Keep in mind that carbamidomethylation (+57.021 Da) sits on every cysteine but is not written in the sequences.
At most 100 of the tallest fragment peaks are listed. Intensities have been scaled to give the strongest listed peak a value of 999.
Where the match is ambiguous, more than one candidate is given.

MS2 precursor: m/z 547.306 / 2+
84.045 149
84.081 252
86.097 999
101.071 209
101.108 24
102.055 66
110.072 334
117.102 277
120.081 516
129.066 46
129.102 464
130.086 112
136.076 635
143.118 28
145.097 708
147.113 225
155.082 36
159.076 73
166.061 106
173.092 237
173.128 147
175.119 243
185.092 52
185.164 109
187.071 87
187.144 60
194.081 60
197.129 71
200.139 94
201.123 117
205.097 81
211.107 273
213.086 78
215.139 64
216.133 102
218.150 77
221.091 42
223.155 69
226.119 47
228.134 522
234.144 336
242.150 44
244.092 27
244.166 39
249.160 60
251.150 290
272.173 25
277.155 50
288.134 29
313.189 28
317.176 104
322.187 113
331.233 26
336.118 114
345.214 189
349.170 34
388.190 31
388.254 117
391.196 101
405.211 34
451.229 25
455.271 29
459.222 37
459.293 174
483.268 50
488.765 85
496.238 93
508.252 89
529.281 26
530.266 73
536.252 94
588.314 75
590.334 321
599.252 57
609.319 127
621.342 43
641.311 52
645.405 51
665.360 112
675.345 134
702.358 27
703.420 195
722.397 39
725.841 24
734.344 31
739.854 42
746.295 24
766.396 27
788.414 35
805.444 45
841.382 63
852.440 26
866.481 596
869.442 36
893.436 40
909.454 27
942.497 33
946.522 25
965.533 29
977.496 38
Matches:
- VQYIMAGLAK	99%
Formula: C50H84N12O13S | Share of listed intensity explained: 46% | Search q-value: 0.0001 | Species: Sordaria macrospora | Residues whose order the peaks leave open: V1-Q2
Marked peaks:
86.097 L/I immonium
136.076 Y immonium
866.481 y8+
228.134 b2+
129.102 y1-H2O+
590.334 y6+
211.107 b2-NH3+
84.081 K-NH3 immonium
147.113 y1+
101.071 Q immonium
703.420 y7+
459.293 y5+
84.045 Q-NH3 immonium
388.254 y4+
201.123 y2-NH3+
130.086 y1-NH3+
391.196 b3+
200.139 a2+
536.252 int(QYIM)
218.150 y2+
242.150 int(AGL)
405.211 int(QYI)
313.189 int(AGLA)
331.233 y3+
101.108 K immonium

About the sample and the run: Species: Sordaria macrospora. Sample details: strain: R19027 (wild type); genotype: wild type; genome: PRJNA391581; material: mycelium; time: 7 days; medium: BMM liquid medium; method: trypsin digestion, pH 8. Peptides were produced with trypsin as the protease.